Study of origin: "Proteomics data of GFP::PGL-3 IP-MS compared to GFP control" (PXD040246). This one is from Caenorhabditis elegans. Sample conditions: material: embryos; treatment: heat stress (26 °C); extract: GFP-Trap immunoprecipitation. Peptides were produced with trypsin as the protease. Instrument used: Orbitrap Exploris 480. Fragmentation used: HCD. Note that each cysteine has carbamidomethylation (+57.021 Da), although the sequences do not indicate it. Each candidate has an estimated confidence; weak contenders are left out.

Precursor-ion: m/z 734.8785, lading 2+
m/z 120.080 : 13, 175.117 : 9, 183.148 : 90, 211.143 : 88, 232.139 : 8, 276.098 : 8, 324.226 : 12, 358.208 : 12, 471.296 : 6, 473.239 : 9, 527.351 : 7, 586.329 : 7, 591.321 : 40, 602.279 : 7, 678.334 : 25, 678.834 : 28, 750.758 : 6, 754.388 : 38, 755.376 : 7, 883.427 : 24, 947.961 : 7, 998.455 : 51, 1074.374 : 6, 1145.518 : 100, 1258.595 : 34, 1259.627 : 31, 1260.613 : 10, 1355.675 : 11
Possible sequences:
- LPIFDEYPYVGR (high)
Modified residues: none
Monoisotopic mass: 1467.7398 Da
Precursor error: +1.8 ppm
Explained intensity: 88%
Bonds covered: 9 of 11
Protein: Separin homolog sep-1 (sep-1, G5ED39)
Location: 919-930
Protein's organism: Caenorhabditis elegans
Observed mass: 1467.742 Da
Order not fixed by the main ion series: P8-V10
Ion assignments:
m/z 120.080 : 13 imm. F, 175.117 : 9 y1, 183.148 : 90 a2, 211.143 : 88 b2, 232.139 : 8 y2, 276.098 : 8 unassigned, 324.226 : 12 b3, 358.208 : 12 internal PIF, 471.296 : 6 b4, 473.239 : 9 internal PIFD, 527.351 : 7 unassigned, 586.329 : 7 b5, 591.321 : 40 y5, 602.279 : 7 internal PIFDE, 678.334 : 25 y11²⁺, 678.834 : 28 y11²⁺ iso1, 750.758 : 6 unassigned, 754.388 : 38 y6, 755.376 : 7 unassigned, 883.427 : 24 y7, 947.961 : 7 unassigned, 998.455 : 51 y8, 1074.374 : 6 unassigned, 1145.518 : 100 y9, 1258.595 : 34 y10, 1259.627 : 31 unassigned, 1260.613 : 10 unassigned, 1355.675 : 11 y11